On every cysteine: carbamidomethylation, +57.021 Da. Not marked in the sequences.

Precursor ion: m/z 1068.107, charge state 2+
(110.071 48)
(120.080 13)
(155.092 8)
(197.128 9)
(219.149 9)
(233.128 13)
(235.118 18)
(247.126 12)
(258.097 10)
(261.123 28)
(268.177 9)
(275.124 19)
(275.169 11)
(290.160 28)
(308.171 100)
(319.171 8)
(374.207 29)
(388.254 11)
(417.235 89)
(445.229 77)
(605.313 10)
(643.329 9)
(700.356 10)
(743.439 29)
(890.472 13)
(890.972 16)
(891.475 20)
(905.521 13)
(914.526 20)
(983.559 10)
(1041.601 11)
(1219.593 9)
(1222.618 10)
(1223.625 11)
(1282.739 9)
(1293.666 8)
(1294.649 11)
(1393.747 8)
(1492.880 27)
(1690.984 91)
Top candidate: GIHHPTPIQIQGIPTILSGR
Confidence in the match: 0.90
Matched intensity: 67% | Cleavages seen: 7 of 19 | Observed mass: 2134.199 Da | Stretches of unproven order: G1-H3, P5-T6, P7-I8, Q9-I10, Q11-I13, P14-L17, S18-R20
Explained peaks:
m/z 308.171: b3
m/z 1690.984: y16
m/z 417.235: a4
m/z 445.229: b4
m/z 110.071: imm(H)
m/z 743.439: y7
m/z 290.160: b3-H2O
m/z 1492.880: y14
m/z 914.526: y17^2
m/z 275.124: int(HH)
m/z 235.118: int(HP)
m/z 905.521: y17-H2O^2
m/z 1041.601: y10
m/z 643.329: b6
m/z 1282.739: y12
m/z 319.171: y3

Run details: Sample: Homo sapiens. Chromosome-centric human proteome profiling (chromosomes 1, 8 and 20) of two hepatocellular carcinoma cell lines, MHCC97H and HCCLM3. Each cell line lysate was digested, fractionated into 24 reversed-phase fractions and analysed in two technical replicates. Experimental condition: run type: fraction series; strain: HCCLM3; material: cells; health: hepatocellular carcinoma; method: Q Exactive, data-dependent LC-MS/MS. Which fragmentation method? HCD.